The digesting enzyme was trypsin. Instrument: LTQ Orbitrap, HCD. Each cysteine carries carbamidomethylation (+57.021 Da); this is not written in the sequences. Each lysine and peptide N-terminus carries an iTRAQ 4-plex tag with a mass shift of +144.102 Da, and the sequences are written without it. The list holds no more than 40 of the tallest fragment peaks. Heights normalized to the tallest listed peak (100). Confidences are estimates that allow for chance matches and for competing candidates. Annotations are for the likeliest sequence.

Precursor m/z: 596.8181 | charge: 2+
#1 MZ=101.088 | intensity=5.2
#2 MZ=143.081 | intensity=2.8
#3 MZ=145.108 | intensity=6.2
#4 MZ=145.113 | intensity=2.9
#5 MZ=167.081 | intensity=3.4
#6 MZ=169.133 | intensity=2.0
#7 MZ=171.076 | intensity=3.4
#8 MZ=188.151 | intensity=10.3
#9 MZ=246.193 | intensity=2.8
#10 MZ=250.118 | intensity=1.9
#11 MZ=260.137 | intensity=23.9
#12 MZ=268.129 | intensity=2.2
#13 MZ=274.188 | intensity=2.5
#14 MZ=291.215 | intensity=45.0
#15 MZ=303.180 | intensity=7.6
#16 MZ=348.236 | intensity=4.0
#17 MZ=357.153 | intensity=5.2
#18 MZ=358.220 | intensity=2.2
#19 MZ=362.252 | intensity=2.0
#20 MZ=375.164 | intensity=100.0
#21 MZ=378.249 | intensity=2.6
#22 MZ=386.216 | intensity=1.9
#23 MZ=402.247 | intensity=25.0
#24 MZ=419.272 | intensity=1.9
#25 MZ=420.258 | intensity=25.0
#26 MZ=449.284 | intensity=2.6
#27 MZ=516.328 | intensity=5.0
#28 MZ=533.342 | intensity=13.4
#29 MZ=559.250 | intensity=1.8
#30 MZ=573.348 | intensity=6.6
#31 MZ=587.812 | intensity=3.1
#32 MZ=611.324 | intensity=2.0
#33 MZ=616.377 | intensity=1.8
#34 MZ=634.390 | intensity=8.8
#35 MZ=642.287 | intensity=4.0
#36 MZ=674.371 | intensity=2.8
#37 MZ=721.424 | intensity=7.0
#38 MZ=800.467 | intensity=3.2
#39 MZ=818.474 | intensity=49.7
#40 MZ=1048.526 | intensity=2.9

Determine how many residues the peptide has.
Its length is 8 residues.

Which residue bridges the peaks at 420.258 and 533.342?
The spacing comes out at 113.084. That corresponds to leucine or isoleucine (L/I), residue mass 113.084.

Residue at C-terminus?
Lysine, symbol K.

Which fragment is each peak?
y1 = 291.22; y2 = 420.26; y3 = 533.34; y4 = 634.39; y5 = 721.42; y6 = 818.47; b1 = 260.14; b2 = 375.16; b4 = 559.25; y1-NH3 = 274.19; y2-H2O = 402.25; y4-H2O = 616.38; y6-H2O = 800.47; b2-H2O = 357.15; b5-H2O = 642.29; p-H2O^2+ = 587.81; intact tag = 145.11

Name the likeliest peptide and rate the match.
DDPSTIEK (0.99)

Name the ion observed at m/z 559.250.
m/z 559.250, ion b4, the first 4 residues (DDPS), charge 1+.

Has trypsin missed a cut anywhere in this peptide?
Zero.

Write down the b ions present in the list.
b1, b2 and b4.

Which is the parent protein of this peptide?
Cell division control protein 42 homolog (CDC42, P60953), residues 121 to 128.